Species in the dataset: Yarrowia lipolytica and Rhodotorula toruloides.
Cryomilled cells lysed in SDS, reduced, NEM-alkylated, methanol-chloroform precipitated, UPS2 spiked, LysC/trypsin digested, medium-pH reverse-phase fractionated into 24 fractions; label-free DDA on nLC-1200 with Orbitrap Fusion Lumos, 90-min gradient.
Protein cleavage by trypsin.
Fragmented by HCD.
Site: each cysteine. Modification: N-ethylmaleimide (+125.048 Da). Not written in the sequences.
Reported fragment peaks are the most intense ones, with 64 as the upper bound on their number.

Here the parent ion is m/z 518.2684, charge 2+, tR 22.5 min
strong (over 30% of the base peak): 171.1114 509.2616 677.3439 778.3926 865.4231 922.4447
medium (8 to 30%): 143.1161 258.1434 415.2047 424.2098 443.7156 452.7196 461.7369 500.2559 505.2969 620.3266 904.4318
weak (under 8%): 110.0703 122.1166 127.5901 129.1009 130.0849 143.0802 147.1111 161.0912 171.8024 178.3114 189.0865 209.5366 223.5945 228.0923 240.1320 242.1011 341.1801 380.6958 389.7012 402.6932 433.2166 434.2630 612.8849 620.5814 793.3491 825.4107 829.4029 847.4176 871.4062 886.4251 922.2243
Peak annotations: 147.1111 y1 +K, 434.2630 y4 +SSI, 505.2969 y5 +A, 620.3266 y6 +D, 677.3439 y7 +G, 778.3926 y8 +T, 389.7012 y8++, 865.4231 y9 +S, 433.2166 y9++, 922.4447 y10 +G, 171.1114 b2 +LG, 258.1434 b3 +S, 129.1009 y1-H2O, 130.0849 y1-NH3, 380.6958 y8-H2O++, 847.4176 y9-H2O, 424.2098 y9-H2O++, 904.4318 y10-H2O, 452.7196 y10-H2O++, 240.1320 b3-H2O, 341.1801 b4-H2O, 871.4062 b10-H2O, 143.1161 a2, 509.2616 precursor-H2O++, 161.0912 ST-CO internal, 189.0865 ST internal
Rank 1: LGSTGDASSIK
Probability correct: 99%
Molecular formula: C42H74N12O18
Theoretical neutral mass: 1034.5244 Da
Precursor mass error: -2.1 ppm
Share of listed intensity explained: 79%
Neutral mass: 1034.522 Da